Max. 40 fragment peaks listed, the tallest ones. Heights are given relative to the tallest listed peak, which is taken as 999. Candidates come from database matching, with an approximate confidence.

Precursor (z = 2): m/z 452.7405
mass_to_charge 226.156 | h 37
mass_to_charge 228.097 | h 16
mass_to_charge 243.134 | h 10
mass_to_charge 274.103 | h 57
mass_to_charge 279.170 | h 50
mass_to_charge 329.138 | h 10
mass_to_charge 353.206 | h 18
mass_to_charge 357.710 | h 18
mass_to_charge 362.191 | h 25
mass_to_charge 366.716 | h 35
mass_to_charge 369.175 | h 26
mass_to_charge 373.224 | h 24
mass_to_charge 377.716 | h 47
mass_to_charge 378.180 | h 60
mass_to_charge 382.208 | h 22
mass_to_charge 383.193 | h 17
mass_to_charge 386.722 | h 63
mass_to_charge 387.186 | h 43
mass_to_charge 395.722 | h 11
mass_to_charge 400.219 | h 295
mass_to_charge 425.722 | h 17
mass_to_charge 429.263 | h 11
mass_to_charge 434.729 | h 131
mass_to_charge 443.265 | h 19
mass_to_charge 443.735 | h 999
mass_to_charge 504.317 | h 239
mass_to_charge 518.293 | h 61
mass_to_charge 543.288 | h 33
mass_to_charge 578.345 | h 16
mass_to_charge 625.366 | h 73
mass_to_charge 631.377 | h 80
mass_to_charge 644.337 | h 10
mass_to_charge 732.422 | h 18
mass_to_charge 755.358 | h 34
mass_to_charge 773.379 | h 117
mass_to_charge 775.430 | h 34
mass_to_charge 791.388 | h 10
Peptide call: DGTLRTEL (prob. 99%)
Formula: C37H65N11O15
Calculated monoisotopic mass: 903.4662 Da
Mass error: +0.3 ppm
Matched intensity: 55%
Taxon: Homo sapiens
Observed mass: 903.466 Da
Order not shown by the fragments: D1-G2
Annotated peaks:
mass_to_charge 226.156 | h 37 | assignment unassigned
mass_to_charge 228.097 | h 16 | assignment unassigned
mass_to_charge 243.134 | h 10 | assignment y2-H2O
mass_to_charge 274.103 | h 57 | assignment b3
mass_to_charge 279.170 | h 50 | assignment unassigned
mass_to_charge 329.138 | h 10 | assignment unassigned
mass_to_charge 353.206 | h 18 | assignment unassigned
mass_to_charge 357.710 | h 18 | assignment y6-H2O++
mass_to_charge 362.191 | h 25 | assignment y3
mass_to_charge 366.716 | h 35 | assignment y6++
mass_to_charge 369.175 | h 26 | assignment b4-H2O
mass_to_charge 373.224 | h 24 | assignment unassigned
mass_to_charge 377.716 | h 47 | assignment unassigned
mass_to_charge 378.180 | h 60 | assignment unassigned
mass_to_charge 382.208 | h 22 | assignment unassigned
mass_to_charge 383.193 | h 17 | assignment unassigned
mass_to_charge 386.722 | h 63 | assignment unassigned
mass_to_charge 387.186 | h 43 | assignment b4
mass_to_charge 395.722 | h 11 | assignment unassigned
mass_to_charge 400.219 | h 295 | assignment unassigned
mass_to_charge 425.722 | h 17 | assignment unassigned
mass_to_charge 429.263 | h 11 | assignment unassigned
mass_to_charge 434.729 | h 131 | assignment unassigned
mass_to_charge 443.265 | h 19 | assignment unassigned
mass_to_charge 443.735 | h 999 | assignment precursor-H2O++
mass_to_charge 504.317 | h 239 | assignment unassigned
mass_to_charge 518.293 | h 61 | assignment y4
mass_to_charge 543.288 | h 33 | assignment b5
mass_to_charge 578.345 | h 16 | assignment unassigned
mass_to_charge 625.366 | h 73 | assignment unassigned
mass_to_charge 631.377 | h 80 | assignment y5
mass_to_charge 644.337 | h 10 | assignment b6
mass_to_charge 732.422 | h 18 | assignment y6
mass_to_charge 755.358 | h 34 | assignment unassigned
mass_to_charge 773.379 | h 117 | assignment b7
mass_to_charge 775.430 | h 34 | assignment unassigned
mass_to_charge 791.388 | h 10 | assignment unassigned

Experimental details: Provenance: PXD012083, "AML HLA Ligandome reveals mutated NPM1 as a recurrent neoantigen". organism=Homo sapiens. Was there a digestion step? No, the peptides were measured without protease treatment. Fragmented by CID.